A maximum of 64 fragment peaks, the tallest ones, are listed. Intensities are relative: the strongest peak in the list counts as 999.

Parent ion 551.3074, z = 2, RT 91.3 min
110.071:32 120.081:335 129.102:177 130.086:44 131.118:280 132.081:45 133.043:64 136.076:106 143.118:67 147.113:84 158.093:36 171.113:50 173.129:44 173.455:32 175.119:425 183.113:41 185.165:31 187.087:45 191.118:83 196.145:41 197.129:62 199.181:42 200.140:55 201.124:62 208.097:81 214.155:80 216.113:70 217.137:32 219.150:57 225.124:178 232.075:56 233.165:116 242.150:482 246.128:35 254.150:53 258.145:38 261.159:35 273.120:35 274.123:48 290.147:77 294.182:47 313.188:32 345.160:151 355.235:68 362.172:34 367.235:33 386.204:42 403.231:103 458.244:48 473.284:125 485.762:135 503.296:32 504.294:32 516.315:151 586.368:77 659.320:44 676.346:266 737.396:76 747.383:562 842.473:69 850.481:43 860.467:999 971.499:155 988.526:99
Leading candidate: IQLAC[+57.0215]LIDR
Confidence in the match: very strong
Chemical formula: C47H84N14O14S
Error: -0.9 ppm
Share of listed intensity explained: 61%
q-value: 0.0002
Organism: Fusobacterium nucleatum
Observed mass: 1100.600 Da
Stretches of unproven order: none
Ion assignments:
mz,ion
860.467,y7
747.383,y6
242.150,b2
175.119,y1
676.346,y5
225.124,b2-NH3
971.499,y8-NH3
516.315,y4
345.160,int. LAC[+57.0215]
485.762,y8-H2O 2+
403.231,y3
988.526,y8
214.155,a2
290.147,y2
355.235,b3
133.043,Imm-C(cam)
232.075,int. AC[+57.0215]
458.244,int. LAC[+57.0215]L
274.123,int. C[+57.0215]L
659.320,y5-NH3
386.204,y3-NH3
158.093,y1-NH3
246.128,int. C[+57.0215]L-CO
273.120,y2-NH3
313.188,int. QLA

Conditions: The sample derives from Fusobacterium nucleatum subsp. nucleatum ATCC 23726. Sample details: strain: ATCC 23726; material: cells; genome: NZ_CP028109.1. Digestion was done with trypsin. Spectra were recorded on Orbitrap Fusion using HCD fragmentation.